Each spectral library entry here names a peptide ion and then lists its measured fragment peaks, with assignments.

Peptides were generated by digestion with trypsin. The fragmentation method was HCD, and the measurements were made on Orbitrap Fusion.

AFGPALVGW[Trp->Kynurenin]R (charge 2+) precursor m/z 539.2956
120.081 68.7 [immonium F]
127.086 12.5 [internal GP-CO]
129.102 20.2 [internal VG-CO]
130.086 9.7
136.076 21.9
141.102 7.9 [internal PA-CO]
143.118 6.1
147.113 19.2
155.081 15.8 [internal GP]
157.097 4.9 [internal VG]
157.133 7.5
158.092 5.2 [y1-NH3]
169.097 11.8 [internal PA]
173.128 5.6
173.390 12.5
175.119 25.8 [y1]
185.165 7.3
186.123 4.9
191.118 75.0 [a2]
197.128 4.6
198.123 5.3
199.180 28.7
201.123 5.3
215.139 6.8
219.113 29.4 [b2]
226.119 26.8 [internal GPA]
227.175 13.4
230.113 8.0
276.135 7.1 [b3]
282.181 5.5 [internal PAL]
294.181 6.9
299.062 8.0
311.208 14.9
325.187 4.8
339.202 16.9 [internal GPAL]
342.663 5.3
365.193 5.1 [y2]
401.732 49.3 [y7 2+]
410.277 5.0
417.036 5.0
422.214 73.4 [y3]
430.242 14.7 [y8 2+]
438.272 9.0 [internal PALVG]
444.224 6.5 [b5]
482.760 4.7
508.250 8.9
508.768 21.7
517.775 6.3
521.283 85.1 [y4]
530.263 7.2
556.281 7.1
621.335 10.0
634.366 59.2 [y5]
641.274 5.1
656.387 4.7
705.404 40.5 [y6]
707.086 4.6
749.393 10.6
802.455 41.0 [y7]
818.363 5.5
840.650 4.6
850.442 30.0
859.478 100.0 [y8]
982.433 4.7
Confidence in the match: probable, 90%

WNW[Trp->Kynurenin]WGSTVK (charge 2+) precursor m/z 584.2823
120.081 11.9
129.102 15.1 [y1-H2O]
130.065 31.5
130.086 10.1 [y1-NH3]
132.081 13.5
136.076 14.8
146.060 7.3
147.113 21.9 [y1]
158.060 15.1
159.092 100.0 [immonium W]
163.087 3.3
170.060 17.2
173.128 3.3 [internal TV-CO]
173.391 5.2
174.055 21.3
175.119 3.3
183.150 3.5
185.165 6.2
186.055 5.4
187.087 7.6
187.108 6.5
201.102 4.2
201.124 3.6 [internal TV]
203.082 3.5
213.160 5.6
214.097 24.7
244.094 3.8
244.165 4.4
246.182 9.5 [y2]
256.109 3.6
272.104 4.9
284.103 53.6 [b2-NH3]
301.130 24.1 [b2]
327.168 3.8
342.123 3.1
345.178 3.2 [internal GSTV]
347.230 7.5 [y3]
423.206 4.1
429.158 3.1
434.259 10.9 [y4]
446.183 5.1
449.148 4.4
457.153 7.0
474.178 9.4 [b3-NH3]
487.232 5.7
491.205 6.6 [b3]
491.282 61.0 [y5]
501.306 3.4
513.247 4.6
531.315 3.4
553.261 3.3
566.427 6.1
620.325 7.7
660.349 3.2
677.361 59.1 [y6]
729.419 3.1
739.333 3.3
760.365 3.1
811.509 3.2
850.409 19.4 [y7-NH3]
867.435 42.2 [y7]
956.543 3.4
964.459 7.2 [y8-NH3]
981.477 27.3 [y8]
Confidence in the match: probable, 90%